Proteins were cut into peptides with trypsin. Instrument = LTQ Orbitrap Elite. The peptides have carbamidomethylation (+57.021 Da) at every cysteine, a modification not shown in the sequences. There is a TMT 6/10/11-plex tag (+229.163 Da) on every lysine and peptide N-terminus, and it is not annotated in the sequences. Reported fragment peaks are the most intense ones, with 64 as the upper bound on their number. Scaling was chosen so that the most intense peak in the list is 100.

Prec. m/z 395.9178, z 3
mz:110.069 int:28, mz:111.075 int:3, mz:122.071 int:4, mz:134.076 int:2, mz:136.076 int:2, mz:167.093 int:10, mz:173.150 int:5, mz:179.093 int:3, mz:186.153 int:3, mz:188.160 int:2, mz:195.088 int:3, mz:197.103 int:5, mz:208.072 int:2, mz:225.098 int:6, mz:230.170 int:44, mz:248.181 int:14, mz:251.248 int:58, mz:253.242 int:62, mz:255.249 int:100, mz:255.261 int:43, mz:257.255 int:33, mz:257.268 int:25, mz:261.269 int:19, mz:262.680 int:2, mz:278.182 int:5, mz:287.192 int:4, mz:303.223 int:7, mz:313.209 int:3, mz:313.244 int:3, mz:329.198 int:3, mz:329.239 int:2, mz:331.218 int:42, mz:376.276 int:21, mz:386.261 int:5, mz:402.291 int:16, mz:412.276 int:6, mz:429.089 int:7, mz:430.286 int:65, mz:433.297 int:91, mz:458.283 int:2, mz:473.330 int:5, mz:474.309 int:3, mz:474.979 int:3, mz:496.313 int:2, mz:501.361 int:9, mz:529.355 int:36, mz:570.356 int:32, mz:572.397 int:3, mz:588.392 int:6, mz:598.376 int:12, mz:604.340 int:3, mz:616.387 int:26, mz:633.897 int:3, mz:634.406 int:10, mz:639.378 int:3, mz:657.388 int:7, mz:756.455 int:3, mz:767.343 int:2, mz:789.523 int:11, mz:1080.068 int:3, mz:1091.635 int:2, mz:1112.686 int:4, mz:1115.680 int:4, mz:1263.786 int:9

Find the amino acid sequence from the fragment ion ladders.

Precursor m/z 395.9178, charge 3+, neutral mass 1184.732 Da.

y series read C-terminus first; origin at water plus a proton (19.018):
y1 376.276: +357.258 = K(+229.16)
y2 433.297: +57.021 = G
y3 570.356: +137.059 = H
y4 657.388: +87.032 = S
y5 756.455: +99.067 = V
From the last y ion to the intact peptide (MH+): 429.28 = a gap consistent with L/I + S, or T + V, after taking off the terminal +229.16

Here is the b series, read from the N-terminus and starting from a proton (1.007):
b1 331.218: +330.211 = T with the terminal +229.16
b2 430.286: +99.068 = V
b3 529.355: +99.069 = V
b4 616.387: +87.032 = S
From the final b ion to the full peptide (MH+, water subtracted): 551.34 = a gap, left open

The peptide TVVSHGK is the match, with a theoretical mass of 1184.728 Da.

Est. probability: 99%
Peak labels: {"HG-CO internal": 167.093, "HG internal": 195.088, "SH-CO internal": 197.103, "SH internal": 225.098, "intact tag": 230.170, "a1": 303.223, "y4++": 329.198, "b1": 331.218, "y1": 376.276, "a2": 402.291, "b2-H2O": 412.276, "b2": 430.286, "y2": 433.297, "a3": 501.361, "b3": 529.355, "y3": 570.356, "a4": 588.392, "b4-H2O": 598.376, "b4": 616.387, "y4-H2O": 639.378, "y4": 657.388, "y5": 756.455}